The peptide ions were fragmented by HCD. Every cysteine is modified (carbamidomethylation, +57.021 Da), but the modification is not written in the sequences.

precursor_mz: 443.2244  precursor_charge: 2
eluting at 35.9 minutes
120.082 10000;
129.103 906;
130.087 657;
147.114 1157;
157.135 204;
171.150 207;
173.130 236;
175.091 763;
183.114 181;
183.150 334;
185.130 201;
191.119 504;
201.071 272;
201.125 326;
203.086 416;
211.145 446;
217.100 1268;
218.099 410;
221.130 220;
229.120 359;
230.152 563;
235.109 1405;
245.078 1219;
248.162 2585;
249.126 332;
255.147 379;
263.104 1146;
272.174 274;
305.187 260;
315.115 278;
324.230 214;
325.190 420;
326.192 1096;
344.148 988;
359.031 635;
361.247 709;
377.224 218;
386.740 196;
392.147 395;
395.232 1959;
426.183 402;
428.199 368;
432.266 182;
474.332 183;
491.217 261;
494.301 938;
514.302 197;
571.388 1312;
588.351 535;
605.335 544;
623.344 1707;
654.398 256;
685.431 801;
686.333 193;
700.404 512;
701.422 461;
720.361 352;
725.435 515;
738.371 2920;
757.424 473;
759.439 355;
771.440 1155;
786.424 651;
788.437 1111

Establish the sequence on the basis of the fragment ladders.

The precursor is at m/z 443.2244, its charge is 2+, and its neutral mass is 884.434 Da.

The y series goes from the C-terminus, and its starting value is water plus a proton (19.018):
y1 147.114: +128.096 = K
y2 248.162: +101.048 = T
y3 395.232: +147.070 = F
y4 494.301: +99.069 = V
y5 623.344: +129.043 = E
y6 738.371: +115.027 = D
What remains between the final y ion and the whole peptide (MH+)? 147.07 = F

b series, read from the N-terminus, beginning at a proton (1.007):
b2 263.104: +262.097 = a gap that may be D + F, or M + M (this step gives no order)
b3 392.147: +129.043 = E
b4 491.217: +99.070 = V
Beyond the last b ion, up to the whole peptide (MH+, less water): 376.21 = a gap that this step does not resolve

Match = FDEVFTK, mass (calc.) = 884.428 Da.

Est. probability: 0.99
Annotated peaks:
imm. F 120.082
y1-H2O 129.103
y1-NH3 130.087
y1 147.114
internal EV-CO 201.125
internal FT-CO 221.130
internal EV 229.120
y2-H2O 230.152
a2 235.109
internal DE 245.078
y2 248.162
internal FT 249.126
b2 263.104
internal DEV 344.148
y3-H2O 377.224
b3 392.147
y3 395.232
b4 491.217
y4 494.301
y5-H2O 605.335
y5 623.344
y6-H2O 720.361
y6 738.371